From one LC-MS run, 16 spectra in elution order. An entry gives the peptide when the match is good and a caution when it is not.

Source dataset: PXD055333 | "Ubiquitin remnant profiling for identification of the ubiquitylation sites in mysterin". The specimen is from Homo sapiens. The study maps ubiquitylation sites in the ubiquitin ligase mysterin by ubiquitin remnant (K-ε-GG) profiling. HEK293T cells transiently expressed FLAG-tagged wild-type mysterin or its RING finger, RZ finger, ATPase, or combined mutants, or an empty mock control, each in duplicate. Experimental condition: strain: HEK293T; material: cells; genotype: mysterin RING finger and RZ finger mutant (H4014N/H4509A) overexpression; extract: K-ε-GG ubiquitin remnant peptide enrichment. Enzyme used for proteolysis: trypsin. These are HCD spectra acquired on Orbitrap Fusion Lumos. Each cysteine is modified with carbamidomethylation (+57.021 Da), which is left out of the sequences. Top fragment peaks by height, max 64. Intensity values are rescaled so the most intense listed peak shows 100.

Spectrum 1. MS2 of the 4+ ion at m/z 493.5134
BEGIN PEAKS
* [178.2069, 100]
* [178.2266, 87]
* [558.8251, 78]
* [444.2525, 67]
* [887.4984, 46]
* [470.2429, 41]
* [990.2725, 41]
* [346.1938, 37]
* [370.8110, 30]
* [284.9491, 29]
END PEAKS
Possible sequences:
  NPDTQWITKPVHK[GG]HR [60%]
  something else [40%]
Observed mass: 1970.024 Da
Annotated peaks: y4 2+ = 346.1938; y6 2+ = 444.2525; y8 2+ = 558.8251; y6 = 887.4984

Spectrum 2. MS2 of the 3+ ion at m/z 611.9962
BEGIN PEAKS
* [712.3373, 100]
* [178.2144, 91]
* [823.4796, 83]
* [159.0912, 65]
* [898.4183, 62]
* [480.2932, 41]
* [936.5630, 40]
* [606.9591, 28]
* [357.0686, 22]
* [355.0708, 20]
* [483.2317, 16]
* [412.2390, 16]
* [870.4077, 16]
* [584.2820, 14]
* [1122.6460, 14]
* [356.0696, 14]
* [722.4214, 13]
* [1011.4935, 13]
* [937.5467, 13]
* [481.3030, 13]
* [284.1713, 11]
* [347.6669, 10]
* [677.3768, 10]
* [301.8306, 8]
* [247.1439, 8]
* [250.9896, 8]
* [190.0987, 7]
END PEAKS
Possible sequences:
  RNPDTQWITK[GG]PVHK [99%]
Species: Homo sapiens
Observed mass: 1832.967 Da
Annotated peaks: imm W = 159.0912; y2 = 284.1713; b6-H2O 2+ = 347.6669; y6 2+ = 412.2390; y4 = 480.2932; b4 = 483.2317; b5 = 584.2820; b6 = 712.3373; y6 = 823.4796; b7 = 898.4183; y7 = 936.5630; b8 = 1011.4935; y8 = 1122.6460

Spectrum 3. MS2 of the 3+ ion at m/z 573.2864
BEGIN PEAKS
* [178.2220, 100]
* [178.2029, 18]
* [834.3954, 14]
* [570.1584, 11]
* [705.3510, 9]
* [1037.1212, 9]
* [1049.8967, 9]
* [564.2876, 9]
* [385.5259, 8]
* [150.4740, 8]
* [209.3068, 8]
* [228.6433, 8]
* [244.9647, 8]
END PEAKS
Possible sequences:
  RVAEEWLECQK[GG]R [60%]
  something else [40%]
Observed mass: 1716.837 Da
Annotated peaks: y4 = 705.3510; y5 = 834.3954

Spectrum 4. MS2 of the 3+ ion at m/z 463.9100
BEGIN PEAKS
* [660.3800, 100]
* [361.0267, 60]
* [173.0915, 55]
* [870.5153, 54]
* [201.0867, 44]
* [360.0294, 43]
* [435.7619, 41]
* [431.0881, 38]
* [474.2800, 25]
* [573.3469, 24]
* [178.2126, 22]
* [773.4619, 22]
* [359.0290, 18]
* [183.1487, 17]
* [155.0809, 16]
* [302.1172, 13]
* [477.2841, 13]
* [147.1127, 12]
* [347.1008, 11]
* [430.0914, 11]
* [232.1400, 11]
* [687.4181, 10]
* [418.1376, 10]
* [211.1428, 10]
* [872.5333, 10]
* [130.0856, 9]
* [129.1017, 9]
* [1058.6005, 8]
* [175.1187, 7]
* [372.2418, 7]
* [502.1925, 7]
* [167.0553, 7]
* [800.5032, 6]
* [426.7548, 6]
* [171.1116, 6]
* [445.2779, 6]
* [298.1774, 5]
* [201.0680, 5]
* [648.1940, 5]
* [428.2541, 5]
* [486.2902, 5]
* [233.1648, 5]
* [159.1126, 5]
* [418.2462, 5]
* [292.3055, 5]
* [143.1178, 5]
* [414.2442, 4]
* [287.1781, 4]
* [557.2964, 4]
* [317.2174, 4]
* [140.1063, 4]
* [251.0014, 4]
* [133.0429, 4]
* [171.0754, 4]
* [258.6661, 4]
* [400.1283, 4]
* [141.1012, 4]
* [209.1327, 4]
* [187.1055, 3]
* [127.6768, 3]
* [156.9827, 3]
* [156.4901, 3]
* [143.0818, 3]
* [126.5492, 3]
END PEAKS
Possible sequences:
  AEMSTPLSVK[GG]GR [99%]
Species: Homo sapiens
Observed mass: 1388.708 Da
Annotated peaks: a2 = 173.0915; y1 = 175.1187; internal PL-CO = 183.1487; b2 = 201.0867; internal PL = 211.1428; y2 = 232.1400; y4 2+ = 287.1781; internal PLS = 298.1774; y7-H2O 2+ = 426.7548; y7 2+ = 435.7619; y3 = 474.2800; y8-H2O 2+ = 477.2841; y8 2+ = 486.2902; b5-H2O = 502.1925; y4 = 573.3469; y5 = 660.3800; y6 = 773.4619; y7 = 870.5153; y9 = 1058.6005

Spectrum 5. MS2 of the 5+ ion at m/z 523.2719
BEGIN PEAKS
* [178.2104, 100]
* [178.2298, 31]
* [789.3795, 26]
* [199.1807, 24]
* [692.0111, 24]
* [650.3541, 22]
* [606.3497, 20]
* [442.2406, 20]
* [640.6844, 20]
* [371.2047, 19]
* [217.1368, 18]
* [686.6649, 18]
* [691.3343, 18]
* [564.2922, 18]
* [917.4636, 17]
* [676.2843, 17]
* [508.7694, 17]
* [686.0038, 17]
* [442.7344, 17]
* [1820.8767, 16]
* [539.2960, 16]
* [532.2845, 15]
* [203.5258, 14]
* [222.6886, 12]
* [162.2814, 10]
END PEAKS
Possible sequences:
  K[GG]GAAVDGGKLDVGNAEVKLEEENR [85%]
  something else [15%]
Species: Homo sapiens
Observed mass: 2611.323 Da
Annotated peaks: b3 = 371.2047; b4 = 442.2406; y8 2+ = 508.7694; y9-H2O 2+ = 564.2922; y5 = 676.2843; y19 3+ = 691.3343; y6 = 789.3795; y7 = 917.4636

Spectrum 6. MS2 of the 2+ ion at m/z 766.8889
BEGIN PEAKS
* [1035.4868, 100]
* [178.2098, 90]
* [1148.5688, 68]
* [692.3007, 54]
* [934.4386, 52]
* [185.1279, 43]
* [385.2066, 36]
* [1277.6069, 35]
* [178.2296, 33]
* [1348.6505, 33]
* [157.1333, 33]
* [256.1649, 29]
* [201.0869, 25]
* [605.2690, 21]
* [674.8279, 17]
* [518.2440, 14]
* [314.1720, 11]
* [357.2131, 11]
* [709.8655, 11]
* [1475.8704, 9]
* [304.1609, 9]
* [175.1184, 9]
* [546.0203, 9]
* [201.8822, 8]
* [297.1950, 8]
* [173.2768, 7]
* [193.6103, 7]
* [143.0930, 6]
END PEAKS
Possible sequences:
  ALAELTK[GG]SDWER [99%]
Species: Homo sapiens
Observed mass: 1531.763 Da
Annotated peaks: a2 = 157.1333; y1 = 175.1184; b2 = 185.1279; internal AE = 201.0869; b3 = 256.1649; y2 = 304.1609; internal LAE = 314.1720; a4 = 357.2131; b4 = 385.2066; y7 2+ = 518.2440; y4 = 605.2690; y10 2+ = 674.8279; y5 = 692.3007; y6 = 934.4386; y7 = 1035.4868; y8 = 1148.5688; y9 = 1277.6069; y10 = 1348.6505

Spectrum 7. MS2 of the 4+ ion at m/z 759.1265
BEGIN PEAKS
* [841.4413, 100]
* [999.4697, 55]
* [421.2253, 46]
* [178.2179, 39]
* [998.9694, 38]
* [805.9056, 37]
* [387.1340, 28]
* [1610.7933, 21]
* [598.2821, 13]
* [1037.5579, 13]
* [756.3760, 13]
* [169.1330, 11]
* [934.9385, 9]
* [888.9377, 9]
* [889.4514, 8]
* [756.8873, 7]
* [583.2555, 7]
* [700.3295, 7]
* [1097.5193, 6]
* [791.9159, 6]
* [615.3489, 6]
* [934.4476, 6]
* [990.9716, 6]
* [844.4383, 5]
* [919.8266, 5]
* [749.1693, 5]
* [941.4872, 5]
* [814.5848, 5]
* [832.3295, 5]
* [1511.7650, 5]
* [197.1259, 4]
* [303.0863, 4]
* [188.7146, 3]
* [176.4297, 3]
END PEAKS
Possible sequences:
  AKDTSSEEVNLSHIVPCEPVPEEK[GG]PK [35%]
  AKDTSSEEVNLSHIVPCEPVPEEKPK[GG] [20%]
  something else [45%]
The site of the modification is ambiguous.
Observed mass: 3032.477 Da
Annotated peaks (top candidate): internal PCE = 387.1340; y6 2+ = 421.2253; internal PCEPV = 583.2555; internal PEEK[GG] = 598.2821; y4 = 615.3489; b14 2+ = 756.3760; b15 2+ = 805.9056; y6 = 841.4413; b17 2+ = 934.4476; b18 2+ = 998.9694; b18 2+ M+1 = 999.4697; y8 = 1037.5579; b15 = 1610.7933

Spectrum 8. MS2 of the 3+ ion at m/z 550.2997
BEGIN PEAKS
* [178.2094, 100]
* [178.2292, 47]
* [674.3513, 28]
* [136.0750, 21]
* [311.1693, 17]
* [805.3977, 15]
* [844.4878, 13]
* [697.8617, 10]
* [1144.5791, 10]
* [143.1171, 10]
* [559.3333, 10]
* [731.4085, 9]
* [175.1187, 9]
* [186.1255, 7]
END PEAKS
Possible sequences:
  KVQIFDLMDAK[GG]AR [90%]
Species: Homo sapiens
Observed mass: 1647.877 Da
Annotated peaks: y1 = 175.1187; y4 = 559.3333; y5 = 674.3513; b6 = 731.4085; y6 = 805.3977; b7 = 844.4878; b10-NH3 = 1144.5791

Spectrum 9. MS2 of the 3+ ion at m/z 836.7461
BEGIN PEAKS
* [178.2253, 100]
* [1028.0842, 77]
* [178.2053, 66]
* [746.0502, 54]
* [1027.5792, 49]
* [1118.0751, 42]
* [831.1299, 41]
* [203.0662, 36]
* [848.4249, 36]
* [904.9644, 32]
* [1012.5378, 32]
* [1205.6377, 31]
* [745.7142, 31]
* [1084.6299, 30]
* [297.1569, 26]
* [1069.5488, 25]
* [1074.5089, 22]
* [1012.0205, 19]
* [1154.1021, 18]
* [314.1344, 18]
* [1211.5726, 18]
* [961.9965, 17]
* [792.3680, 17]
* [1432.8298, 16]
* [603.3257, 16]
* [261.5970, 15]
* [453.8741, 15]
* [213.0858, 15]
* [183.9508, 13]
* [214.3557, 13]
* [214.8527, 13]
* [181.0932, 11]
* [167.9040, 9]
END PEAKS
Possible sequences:
  SDAPDTLLLEK[GG]HADYIASYGSK [85%]
  something else [15%]
Species: Homo sapiens
Observed mass: 2507.216 Da
Annotated peaks: b2 = 203.0662; internal PDT = 314.1344; y19 3+ = 745.7142; y19 3+ M+1 = 746.0502; y14 2+ = 848.4249; y15 2+ = 904.9644; y17 2+ = 1012.0205; y18 2+ = 1069.5488; y10 = 1074.5089; y19 2+ = 1118.0751; y11 = 1211.5726

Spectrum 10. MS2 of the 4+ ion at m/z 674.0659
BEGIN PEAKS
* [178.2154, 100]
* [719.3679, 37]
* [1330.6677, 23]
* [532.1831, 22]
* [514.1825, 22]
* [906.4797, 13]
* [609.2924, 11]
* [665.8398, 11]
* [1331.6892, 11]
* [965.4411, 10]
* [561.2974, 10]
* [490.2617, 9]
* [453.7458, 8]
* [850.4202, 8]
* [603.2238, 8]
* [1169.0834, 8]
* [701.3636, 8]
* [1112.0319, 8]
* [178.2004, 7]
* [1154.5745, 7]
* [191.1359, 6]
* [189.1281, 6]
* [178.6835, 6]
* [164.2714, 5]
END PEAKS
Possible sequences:
  MK[GG]MKPDIVCIPDDADMGTADSLR [45%]
  MKMK[GG]PDIVCIPDDADMGTADSLR [45%]
The site of the modification is ambiguous.
Species: Homo sapiens
Observed mass: 2692.234 Da
Annotated peaks (top candidate): y4 = 490.2617; y5 = 561.2974; b9 2+ = 609.2924; b10 2+ = 665.8398; y7-H2O = 701.3636; y7 = 719.3679; y8 = 850.4202; y9 = 965.4411; b10 = 1330.6677

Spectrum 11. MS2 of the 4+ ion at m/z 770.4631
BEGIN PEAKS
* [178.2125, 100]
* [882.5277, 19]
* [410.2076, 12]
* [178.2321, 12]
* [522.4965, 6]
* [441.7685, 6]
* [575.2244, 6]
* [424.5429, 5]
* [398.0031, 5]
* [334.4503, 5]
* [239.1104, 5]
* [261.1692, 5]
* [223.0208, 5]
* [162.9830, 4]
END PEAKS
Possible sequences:
  IK[GG]GPNAVQLVKTTPLKPSPLPVIPDTIK [30%]
  IKGPNAVQLVK[GG]TTPLKPSPLPVIPDTIK [15%]
  IKGPNAVQLVKTTPLK[GG]PSPLPVIPDTIK [15%]
  something else [40%]
The site of the modification is ambiguous.
Observed mass: 3077.823 Da
Annotated peaks (top candidate): y8 2+ = 441.7685; y8 = 882.5277

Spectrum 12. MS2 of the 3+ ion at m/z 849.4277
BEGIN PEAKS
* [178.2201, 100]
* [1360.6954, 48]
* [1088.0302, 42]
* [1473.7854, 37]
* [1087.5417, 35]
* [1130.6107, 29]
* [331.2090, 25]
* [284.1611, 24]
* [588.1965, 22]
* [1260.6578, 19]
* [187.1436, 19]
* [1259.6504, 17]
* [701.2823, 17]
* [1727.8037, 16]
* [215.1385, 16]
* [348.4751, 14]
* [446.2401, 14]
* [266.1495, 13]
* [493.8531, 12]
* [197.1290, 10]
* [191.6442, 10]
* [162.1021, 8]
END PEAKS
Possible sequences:
  ITSAPDMEDILTESEIK[GG]LDGVR [90%]
Species: Homo sapiens
Observed mass: 2545.261 Da
Annotated peaks: a2 = 187.1436; b2-H2O = 197.1290; b2 = 215.1385; b3-H2O = 284.1611; y3 = 331.2090; y4 = 446.2401; internal PDMED = 588.1965; internal PDMEDI = 701.2823; y18 2+ = 1087.5417; y9 = 1130.6107; y10 = 1259.6504; y10 M+1 = 1260.6578; y11 = 1360.6954; y12 = 1473.7854; b16-H2O = 1727.8037

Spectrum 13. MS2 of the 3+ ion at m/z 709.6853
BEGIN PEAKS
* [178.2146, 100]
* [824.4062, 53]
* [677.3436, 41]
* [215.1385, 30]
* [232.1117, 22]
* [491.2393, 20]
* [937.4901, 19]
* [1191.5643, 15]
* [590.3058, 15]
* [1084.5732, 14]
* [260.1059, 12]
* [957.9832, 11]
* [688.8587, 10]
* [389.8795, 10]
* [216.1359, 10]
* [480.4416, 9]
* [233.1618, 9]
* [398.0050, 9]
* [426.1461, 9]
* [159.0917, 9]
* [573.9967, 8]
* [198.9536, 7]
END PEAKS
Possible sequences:
  CVDTYKYLFIFSVANMR [90%]
Species: Homo sapiens
Observed mass: 2126.034 Da
Annotated peaks: a2 = 232.1117; b2 = 260.1059; y4 = 491.2393; y5 = 590.3058; y6 = 677.3436; y7 = 824.4062; y8 = 937.4901

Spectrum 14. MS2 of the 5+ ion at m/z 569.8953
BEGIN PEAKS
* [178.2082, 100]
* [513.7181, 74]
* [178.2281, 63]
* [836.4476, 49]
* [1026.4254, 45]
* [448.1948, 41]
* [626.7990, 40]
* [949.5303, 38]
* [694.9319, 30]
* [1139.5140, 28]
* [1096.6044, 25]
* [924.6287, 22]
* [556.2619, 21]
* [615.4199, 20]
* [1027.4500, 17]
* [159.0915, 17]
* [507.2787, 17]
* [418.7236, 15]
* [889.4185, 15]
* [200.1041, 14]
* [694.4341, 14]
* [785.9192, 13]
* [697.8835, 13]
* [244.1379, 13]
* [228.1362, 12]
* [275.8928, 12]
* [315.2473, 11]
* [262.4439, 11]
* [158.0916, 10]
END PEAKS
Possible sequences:
  WFHEHSAMLLAQLNAFLSK[GG]SSVSK [90%]
Species: Homo sapiens
Observed mass: 2844.440 Da
Annotated peaks: imm W = 159.0915; internal AQ = 200.1041; internal LN = 228.1362; y7 2+ = 418.7236; b7 2+ = 448.1948; y5 = 507.2787; b8 2+ = 513.7181; b10 2+ = 626.7990; y12 2+ = 697.8835; y7 = 836.4476; y8 = 949.5303; b8 = 1026.4254; y9 = 1096.6044; b9 = 1139.5140

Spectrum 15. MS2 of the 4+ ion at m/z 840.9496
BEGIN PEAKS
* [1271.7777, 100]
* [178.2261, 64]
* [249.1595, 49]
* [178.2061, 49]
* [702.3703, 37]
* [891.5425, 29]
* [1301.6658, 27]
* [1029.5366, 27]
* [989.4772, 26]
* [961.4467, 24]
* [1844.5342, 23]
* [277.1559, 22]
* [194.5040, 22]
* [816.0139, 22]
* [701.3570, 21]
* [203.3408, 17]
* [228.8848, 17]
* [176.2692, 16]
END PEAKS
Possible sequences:
  LYNQGKPVNFDDYGDIHIPAVILK[GG]TFLR [60%]
  something else [40%]
Observed mass: 3359.769 Da
Annotated peaks: a2 = 249.1595; b2 = 277.1559; y6 = 891.5425; y10 = 1271.7777

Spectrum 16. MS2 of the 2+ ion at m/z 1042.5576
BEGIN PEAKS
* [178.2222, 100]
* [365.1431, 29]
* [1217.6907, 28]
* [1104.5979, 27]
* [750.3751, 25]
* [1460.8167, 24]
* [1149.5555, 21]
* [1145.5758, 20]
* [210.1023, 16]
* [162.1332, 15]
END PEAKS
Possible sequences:
  SNYFLK[GG]IIQLLDDYPK [90%]
Observed mass: 2083.101 Da
Annotated peaks: b3 = 365.1431; y6 = 750.3751; y9 = 1104.5979; y10 = 1217.6907